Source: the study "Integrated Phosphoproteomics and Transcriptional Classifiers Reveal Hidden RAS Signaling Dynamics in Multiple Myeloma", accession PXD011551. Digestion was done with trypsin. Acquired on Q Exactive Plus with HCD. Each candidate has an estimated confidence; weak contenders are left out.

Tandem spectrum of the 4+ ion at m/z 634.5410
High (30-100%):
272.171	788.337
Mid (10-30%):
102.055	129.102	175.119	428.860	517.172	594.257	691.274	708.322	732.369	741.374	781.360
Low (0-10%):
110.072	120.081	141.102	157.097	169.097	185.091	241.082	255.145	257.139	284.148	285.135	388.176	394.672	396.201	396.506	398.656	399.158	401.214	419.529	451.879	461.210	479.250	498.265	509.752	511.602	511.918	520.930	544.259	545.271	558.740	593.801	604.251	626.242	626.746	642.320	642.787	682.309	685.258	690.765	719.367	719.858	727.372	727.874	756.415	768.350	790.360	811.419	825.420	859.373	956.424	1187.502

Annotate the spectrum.
175.119 is y_1+ +R, 272.171 is y_2+ +P, 604.251 is y_5+ +GC[Carbamidomethyl]D, 691.274 is y_6+ +S, 788.337 is y_7+ +P, 394.672 is y_7++, 859.373 is y_8+ +A, 956.424 is y_9+ +P, 388.176 is b_3+ +AC[Carbamidomethyl]R, 558.740 is b_10++, 1187.502 is b_11+ +A, 594.257 is b_11++, 396.506 is b_11+++, 642.787 is b_12++ +P, 428.860 is b_12+++, 461.210 is b_13+++ +P, 790.360 is b_15++ +PT, 255.145 is y_2-NH3+, 708.322 is b_7-H3PO4+, 509.752 is b_10-H3PO4++, 545.271 is b_11-H3PO4++, 593.801 is b_12-H3PO4++, 642.320 is b_13-H3PO4++, 682.309 is b_13-H2O++, 741.374 is b_15-H3PO4++, 781.360 is b_15-H2O++, 825.420 is b_17-H3PO4++, 141.102 is internal AP-CO, 157.097 is internal PS-CO, 169.097 is internal AP, 185.091 is internal PS, 517.172 is internal PSGC[Carbamidomethyl]D

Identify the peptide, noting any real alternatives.
#1 AC[Carbamidomethyl]RPPGS[Phospho]PGRAPPPTPAPSGC[Carbamidomethyl]DPR [99%]

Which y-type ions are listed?
y1, y2, y5, y6, y7, y8 and y9.